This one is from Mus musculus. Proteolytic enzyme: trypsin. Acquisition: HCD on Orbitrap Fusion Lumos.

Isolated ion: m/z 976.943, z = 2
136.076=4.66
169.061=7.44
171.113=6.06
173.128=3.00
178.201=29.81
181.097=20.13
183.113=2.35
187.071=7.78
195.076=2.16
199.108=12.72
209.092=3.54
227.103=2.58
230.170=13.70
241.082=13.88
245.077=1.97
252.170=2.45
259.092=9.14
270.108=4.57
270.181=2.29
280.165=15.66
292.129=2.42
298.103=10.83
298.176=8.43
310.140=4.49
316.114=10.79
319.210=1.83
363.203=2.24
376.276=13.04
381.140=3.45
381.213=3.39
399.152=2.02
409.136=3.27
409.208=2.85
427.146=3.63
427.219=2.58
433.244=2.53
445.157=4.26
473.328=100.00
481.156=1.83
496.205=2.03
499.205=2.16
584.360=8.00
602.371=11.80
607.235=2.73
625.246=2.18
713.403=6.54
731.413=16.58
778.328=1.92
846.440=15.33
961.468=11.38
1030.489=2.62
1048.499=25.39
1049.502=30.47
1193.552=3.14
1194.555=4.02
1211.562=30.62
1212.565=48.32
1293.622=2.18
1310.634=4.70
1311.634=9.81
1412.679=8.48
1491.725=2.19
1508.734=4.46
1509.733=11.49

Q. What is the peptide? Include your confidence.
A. EGEEPTVYSDDEEPK(+229.16) (99%)

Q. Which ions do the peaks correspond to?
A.
136.08,immonium Y
169.06,b2-H2O
171.11,PT-CO internal
181.10,PT-H2O internal
187.07,b2
199.11,PT internal
209.09,EP-H2O internal
227.10,EP internal
230.17,intact tag
241.08,EE-H2O internal
245.08,DE internal
259.09,EE internal
280.17,PTV-H2O internal
298.10,b3-H2O
298.18,PTV internal
316.11,b3
376.28,y1
427.15,b4-H2O
427.22,EPTV internal
445.16,b4
473.33,y2
481.16,YSDD internal
584.36,y3-H2O
602.37,y3
625.25,b6-H2O
713.40,y4-H2O
731.41,y4
846.44,y5
961.47,y6
1030.49,y7-H2O
1048.50,y7
1049.50,y7 M+1
1193.55,y8-H2O
1194.56,y8-H2O M+1
1211.56,y8
1310.63,y9
1508.73,y11

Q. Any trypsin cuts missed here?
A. No site was missed.

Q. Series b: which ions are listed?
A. b2, b3 and b4.